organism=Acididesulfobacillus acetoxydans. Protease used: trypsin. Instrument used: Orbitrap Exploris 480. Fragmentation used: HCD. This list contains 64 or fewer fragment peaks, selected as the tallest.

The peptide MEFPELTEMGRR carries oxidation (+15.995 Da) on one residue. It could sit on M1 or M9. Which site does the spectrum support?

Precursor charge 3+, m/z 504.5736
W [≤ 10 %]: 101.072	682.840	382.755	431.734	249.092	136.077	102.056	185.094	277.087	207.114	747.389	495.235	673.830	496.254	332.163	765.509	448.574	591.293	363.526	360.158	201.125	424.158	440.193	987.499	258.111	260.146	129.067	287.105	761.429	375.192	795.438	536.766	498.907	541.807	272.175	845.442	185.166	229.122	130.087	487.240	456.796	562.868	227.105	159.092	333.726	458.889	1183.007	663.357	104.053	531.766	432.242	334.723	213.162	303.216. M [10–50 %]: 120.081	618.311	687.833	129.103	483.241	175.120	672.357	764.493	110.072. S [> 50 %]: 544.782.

M1 carries the modification: M[Oxidation]EFPELTEMGRR. Modification at M1 explains y9++ at 544.782, y10++ at 618.311 and y11++ at 682.840; modification at M9 does not.

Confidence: 0.99
Marked peaks:
175.120  y1+
260.146  y4++
375.192  y6++
431.734  y7++
496.254  y8++
544.782  y9++
363.526  y9+++
618.311  y10++
682.840  y11++
277.087  b2+
424.158  b3+
845.442  y7-NH3+
673.830  y11-H2O++
360.158  b3-CH4SO+
249.092  a2+
483.241  prec-CH4SO+++
227.105  internal-PE
102.056  immonium E
104.053  immonium M
120.081  immonium F